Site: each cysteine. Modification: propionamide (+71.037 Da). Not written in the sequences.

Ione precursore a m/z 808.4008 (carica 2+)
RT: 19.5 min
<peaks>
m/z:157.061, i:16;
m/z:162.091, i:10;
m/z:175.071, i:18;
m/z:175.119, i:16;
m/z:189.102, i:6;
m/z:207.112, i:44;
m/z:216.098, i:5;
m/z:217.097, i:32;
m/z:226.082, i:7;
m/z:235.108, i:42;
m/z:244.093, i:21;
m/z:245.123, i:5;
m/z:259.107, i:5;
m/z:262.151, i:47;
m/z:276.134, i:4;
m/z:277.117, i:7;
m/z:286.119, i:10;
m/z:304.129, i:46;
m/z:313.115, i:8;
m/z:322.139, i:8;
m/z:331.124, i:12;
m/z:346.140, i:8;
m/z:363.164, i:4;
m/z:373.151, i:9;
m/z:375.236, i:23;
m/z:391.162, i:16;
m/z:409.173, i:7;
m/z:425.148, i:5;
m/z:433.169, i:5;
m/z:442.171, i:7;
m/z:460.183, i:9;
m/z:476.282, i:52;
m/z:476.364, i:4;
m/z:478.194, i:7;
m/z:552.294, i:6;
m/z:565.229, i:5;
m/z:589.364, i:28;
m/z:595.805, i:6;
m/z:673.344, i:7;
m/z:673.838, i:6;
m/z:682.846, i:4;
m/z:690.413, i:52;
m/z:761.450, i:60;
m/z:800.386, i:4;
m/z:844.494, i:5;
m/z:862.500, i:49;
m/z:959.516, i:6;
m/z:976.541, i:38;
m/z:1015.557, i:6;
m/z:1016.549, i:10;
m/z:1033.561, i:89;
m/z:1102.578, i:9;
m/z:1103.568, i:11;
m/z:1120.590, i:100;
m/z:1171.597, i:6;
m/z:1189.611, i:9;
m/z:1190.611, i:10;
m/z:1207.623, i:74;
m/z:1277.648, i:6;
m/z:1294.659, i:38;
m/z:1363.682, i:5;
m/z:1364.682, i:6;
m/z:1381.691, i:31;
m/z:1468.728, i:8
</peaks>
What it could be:
  FSSSSSGNTATLTISR (confidence 99%)
PTMs: none | Backbone bonds with an ion: 15 of 15 | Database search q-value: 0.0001 | Order taken from the database: none
Labelled peaks:
157.06	internal SS-H2O
175.07	internal SS
175.12	y1
207.11	a2
216.10	internal NT
217.10	b2-H2O
235.11	b2
245.12	y2-NH3
262.15	y2
304.13	b3-H2O
322.14	b3
375.24	y3
391.16	b4-H2O
409.17	b4
476.28	y4
478.19	b5-H2O
552.29	y11-NH3(2+)
565.23	b6-H2O
589.36	y5
595.81	y12-NH3(2+)
690.41	y6
761.45	y7
844.49	y8-H2O
862.50	y8
959.52	y9-NH3
976.54	y9
1015.56	y10-H2O
1033.56	y10
1102.58	y11-H2O
1103.57	y11-NH3
1120.59	y11
1189.61	y12-H2O
1190.61	y12-NH3
1207.62	y12
1294.66	y13
1363.68	y14-H2O
1364.68	y14-H2O isotope
1381.69	y14
1468.73	y15

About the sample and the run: For digestion, trypsin was used. MS2 spectra: HCD, acquired on Orbitrap Exploris 240.